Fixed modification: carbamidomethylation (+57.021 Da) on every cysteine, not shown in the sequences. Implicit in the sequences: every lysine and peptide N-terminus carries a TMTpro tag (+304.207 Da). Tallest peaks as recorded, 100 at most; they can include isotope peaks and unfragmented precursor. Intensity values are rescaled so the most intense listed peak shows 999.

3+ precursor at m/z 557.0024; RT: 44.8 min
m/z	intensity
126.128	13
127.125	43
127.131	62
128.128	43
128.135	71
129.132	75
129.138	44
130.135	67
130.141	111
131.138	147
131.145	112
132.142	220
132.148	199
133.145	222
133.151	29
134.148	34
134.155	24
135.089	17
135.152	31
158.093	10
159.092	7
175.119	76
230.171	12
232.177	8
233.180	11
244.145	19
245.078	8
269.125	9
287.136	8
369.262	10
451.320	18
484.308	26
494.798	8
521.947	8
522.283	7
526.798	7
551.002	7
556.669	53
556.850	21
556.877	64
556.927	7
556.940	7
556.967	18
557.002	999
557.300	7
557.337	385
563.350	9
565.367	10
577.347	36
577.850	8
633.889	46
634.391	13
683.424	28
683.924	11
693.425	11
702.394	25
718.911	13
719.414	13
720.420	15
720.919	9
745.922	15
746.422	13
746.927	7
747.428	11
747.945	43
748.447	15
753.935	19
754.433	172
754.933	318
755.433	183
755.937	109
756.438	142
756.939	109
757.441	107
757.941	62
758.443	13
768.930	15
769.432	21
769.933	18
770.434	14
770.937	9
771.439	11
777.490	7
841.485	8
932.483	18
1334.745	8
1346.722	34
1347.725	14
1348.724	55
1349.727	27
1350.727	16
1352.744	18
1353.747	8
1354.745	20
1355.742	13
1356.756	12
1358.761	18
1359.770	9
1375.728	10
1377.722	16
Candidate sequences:
* KTEWLVER | 99%
Molecular formula: C64[13C]14H127N15[15N]4O20
Error: -0.1 ppm
Cleavages seen: 6 of 7
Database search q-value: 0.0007
Taxon: Mus musculus
Precursor neutral mass: 1667.985 Da
Ion assignments: [(557.002, "prec+++"), (557.337, "prec+++ iso1"), (133.145, "reporter"), (132.142, "reporter"), (132.148, "reporter"), (131.138, "reporter"), (131.145, "reporter"), (130.141, "reporter"), (175.119, "y1+"), (129.132, "reporter"), (128.135, "reporter"), (130.135, "reporter"), (127.131, "reporter"), (633.889, "b5++"), (129.138, "reporter"), (747.945, "b7++"), (127.125, "reporter"), (128.128, "reporter"), (577.347, "b4++"), (134.148, "reporter"), (135.152, "reporter"), (133.151, "reporter"), (683.424, "b6++"), (484.308, "b3++"), (702.394, "y5+"), (134.155, "reporter"), (932.483, "y7+"), (748.447, "b7++ iso1"), (126.128, "reporter"), (634.391, "b5++ iso1"), (683.924, "b6++ iso1"), (158.093, "y1-NH3+"), (369.262, "b1++"), (577.850, "b4++ iso1"), (287.136, "y2-NH3+"), (551.002, "prec-H2O+++"), (159.092, "immonium W")]

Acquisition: Organism(s): Mus musculus. The sample: extract: streptavidin-enriched biotinylated proteins; fraction: fraction 7. Protease for the digest: trypsin. Precursors were fragmented using HCD.